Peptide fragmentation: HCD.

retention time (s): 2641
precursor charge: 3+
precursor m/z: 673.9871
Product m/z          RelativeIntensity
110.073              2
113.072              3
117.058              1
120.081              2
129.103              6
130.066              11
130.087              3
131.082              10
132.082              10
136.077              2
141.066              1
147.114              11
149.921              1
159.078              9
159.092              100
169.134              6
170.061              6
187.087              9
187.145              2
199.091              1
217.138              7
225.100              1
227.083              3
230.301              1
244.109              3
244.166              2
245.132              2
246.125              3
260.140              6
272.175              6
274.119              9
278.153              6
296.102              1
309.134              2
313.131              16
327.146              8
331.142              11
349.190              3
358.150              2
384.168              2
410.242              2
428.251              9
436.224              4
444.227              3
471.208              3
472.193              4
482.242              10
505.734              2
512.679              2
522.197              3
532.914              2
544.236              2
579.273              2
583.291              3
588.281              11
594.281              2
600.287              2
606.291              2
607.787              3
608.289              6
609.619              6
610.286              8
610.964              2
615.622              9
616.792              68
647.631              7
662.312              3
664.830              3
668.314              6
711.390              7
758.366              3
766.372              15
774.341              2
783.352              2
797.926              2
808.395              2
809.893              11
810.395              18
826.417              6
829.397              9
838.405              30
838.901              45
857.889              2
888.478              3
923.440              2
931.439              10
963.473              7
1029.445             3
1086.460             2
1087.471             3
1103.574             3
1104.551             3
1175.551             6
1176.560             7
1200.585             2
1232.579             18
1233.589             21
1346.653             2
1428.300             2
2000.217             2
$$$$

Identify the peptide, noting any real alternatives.
GTWGSWIGPDHDKFSAMK
Certainty: 0.99

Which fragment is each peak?
| m/z | ion |
|---|---|
| 159.092 | imm. W |
| 616.792 | y11++ |
| 838.901 | y15++ isotope |
| 838.405 | y15++ |
| 1233.589 | y11 isotope |
| 1232.579 | y11 |
| 810.395 | y14++ isotope |
| 313.131 | int(WGS-H2O) |
| 766.372 | y13++ |
| 331.142 | int(WGS) |
| 147.114 | y1 |
| 588.281 | y10++ |
| 809.893 | y14++ |
| 931.439 | y16++ |
| 131.082 | a2 |
| 482.242 | y8++ |
| 829.397 | y15-H2O++ |
| 159.078 | b2 |
| 274.119 | int(SW) |
| 327.146 | b3-H2O |
| 963.473 | y8 |
| 1176.560 | y10 isotope |
| 711.390 | y6 |
| 826.417 | y7 |
| 1175.551 | y10 |
| 278.153 | y2 |
| 668.314 | p-NH3+++ |
| 608.289 | y11-NH3++ |
| 129.103 | y1-H2O |
| 436.224 | y4 |
| 130.087 | y1-NH3 |
| 349.190 | y3 |
| 244.109 | int(WG) |
| 583.291 | y5 |
| 607.787 | y11-H2O++ |
| 664.830 | y12-NH3++ |
| 246.125 | int(SW-CO) |
| 471.208 | b5-H2O |
| 444.227 | int(GSWI) |
| 120.081 | imm. F |
| 808.395 | y7-H2O |
| 579.273 | y10-H2O++ |
| 110.073 | imm. H |
| 384.168 | b4-H2O |
| 141.066 | b2-H2O |

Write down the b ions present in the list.
b2.

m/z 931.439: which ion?
What appears at m/z 931.439 is y16++, namely the last 16 residues (WGSWIGPDHDKFSAMK), charge 2+.

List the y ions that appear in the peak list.
y1, y2, y3, y4, y5, y6, y7, y8, y10, y11, y13, y14, y15 and y16.

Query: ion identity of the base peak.
What appears at m/z 159.092 is imm. W, namely the immonium ion of tryptophan.